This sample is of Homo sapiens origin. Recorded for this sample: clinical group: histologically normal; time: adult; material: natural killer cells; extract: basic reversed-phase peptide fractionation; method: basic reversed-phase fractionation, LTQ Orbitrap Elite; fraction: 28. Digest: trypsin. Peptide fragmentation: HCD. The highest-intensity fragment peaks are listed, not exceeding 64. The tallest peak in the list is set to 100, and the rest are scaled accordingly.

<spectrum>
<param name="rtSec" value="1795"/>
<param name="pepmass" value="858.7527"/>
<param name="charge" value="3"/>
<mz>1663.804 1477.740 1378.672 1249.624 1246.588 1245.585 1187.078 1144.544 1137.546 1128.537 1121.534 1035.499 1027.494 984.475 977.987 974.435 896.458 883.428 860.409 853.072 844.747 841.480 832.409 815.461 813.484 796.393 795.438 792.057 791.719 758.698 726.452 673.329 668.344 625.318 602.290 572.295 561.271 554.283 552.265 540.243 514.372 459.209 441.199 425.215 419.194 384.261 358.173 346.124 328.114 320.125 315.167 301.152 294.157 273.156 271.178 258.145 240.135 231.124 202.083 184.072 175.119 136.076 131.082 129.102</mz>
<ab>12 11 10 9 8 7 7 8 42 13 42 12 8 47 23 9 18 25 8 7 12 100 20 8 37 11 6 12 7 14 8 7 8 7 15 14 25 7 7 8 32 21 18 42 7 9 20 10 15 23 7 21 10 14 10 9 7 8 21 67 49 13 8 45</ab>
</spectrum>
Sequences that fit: {"(carb)-SAVGFDYKGEVEKHTSQKDYSR": "99%"}
Matched intensity: 61%
Bond coverage: 18 of 21
Observed mass: 2573.236 Da
Order not fixed by the main ion series: S1-A2, G9-E10, Y20-S21
Ions assigned:
mz,ion
175.12,y1
425.22,y3
540.24,y4
668.34,y5
796.39,y6
883.43,y7
984.48,y8
1121.53,y9
561.27,y9(2+)
1249.62,y10
625.32,y10(2+)
1378.67,y11
1477.74,y12
1663.80,y14
832.41,y14(2+)
896.46,y15(2+)
977.99,y16(2+)
1035.50,y17(2+)
1137.55,y19(2+)
758.70,y19(3+)
1187.08,y20(2+)
791.72,y20(3+)
202.08,b2
301.15,b3
358.17,b4
552.27,y9-18(2+)
1128.54,y19-18(2+)
184.07,b2-18
273.16,a3
853.07,prec-17(3+)
240.14,int EK-18
258.15,int EK
315.17,int KGE
320.13,int GFD
419.19,int VGFD
136.08,imm(Y)
792.06,y20(3+) M+1